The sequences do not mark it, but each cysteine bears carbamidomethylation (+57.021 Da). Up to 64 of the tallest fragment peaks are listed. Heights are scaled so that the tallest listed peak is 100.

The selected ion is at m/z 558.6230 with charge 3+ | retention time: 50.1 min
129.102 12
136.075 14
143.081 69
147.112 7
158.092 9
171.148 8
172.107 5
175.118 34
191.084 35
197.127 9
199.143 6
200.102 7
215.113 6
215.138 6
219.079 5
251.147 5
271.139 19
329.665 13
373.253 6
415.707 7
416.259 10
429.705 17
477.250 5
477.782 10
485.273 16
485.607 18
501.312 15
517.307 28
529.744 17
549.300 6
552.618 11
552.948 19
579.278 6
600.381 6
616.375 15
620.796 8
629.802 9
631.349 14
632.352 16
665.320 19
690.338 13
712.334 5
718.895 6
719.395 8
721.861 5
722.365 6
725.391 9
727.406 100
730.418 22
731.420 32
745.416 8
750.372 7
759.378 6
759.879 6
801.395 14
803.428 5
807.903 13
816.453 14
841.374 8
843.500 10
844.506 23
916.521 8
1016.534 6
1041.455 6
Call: RSREEAEAEVTALGR
How sure: 0.99
Mods: none; Chemical formula: C67H116N24O26; Precursor mass error: -1.2 ppm; Share of listed intensity explained: 45%; Cleavages seen: 10 of 14; Source protein: Tropomyosin alpha-3 chain-like (LOC115581997, A0A671UX99); Protein positions: 41-55; Organism: Sparus aurata; Neutral mass: 1672.847 Da; Order not shown by the fragments: S2-E5, A6-E7
Assignments: 158.092 y1-NH3 | 175.118 y1 | 215.113 y2-NH3 | 329.665 b5(2+) | 416.259 y4 | 429.705 b7(2+) | 517.307 y5 | 529.744 b9(2+) | 552.618 precursor-H2O(3+) | 552.948 precursor-NH3(3+) | 579.278 b10(2+) | 616.375 y6 | 620.796 b11-H2O(2+) | 629.802 b11(2+) | 665.320 b12(2+) | 712.334 b6-NH3 | 721.861 b13(2+) | 722.365 b13(2+) isotope | 727.406 y7-H2O | 745.416 y7 | 750.372 b14(2+) | 759.378 y14(2+) | 759.879 y14(2+) isotope | 816.453 y8 | 841.374 b7-NH3 | 1016.534 y10 | 1041.455 b9-NH3
Probable co-eluting peptide: AAQIVNQLTR, 2+, precursor 557.32. Ions: 143.081 b2 | 271.139 b3 | 631.349 y5 | 725.391 b7 | 730.418 y6 | 843.500 y7

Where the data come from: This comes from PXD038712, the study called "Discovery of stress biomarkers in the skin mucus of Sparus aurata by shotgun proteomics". The sample comes from Sparus aurata. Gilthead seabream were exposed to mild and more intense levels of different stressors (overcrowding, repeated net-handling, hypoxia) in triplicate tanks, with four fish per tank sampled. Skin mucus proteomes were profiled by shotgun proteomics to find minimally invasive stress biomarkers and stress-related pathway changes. Sample details: material: skin mucus; treatment: hypoxia. The peptides result from digestion with trypsin. Spectra from Q Exactive.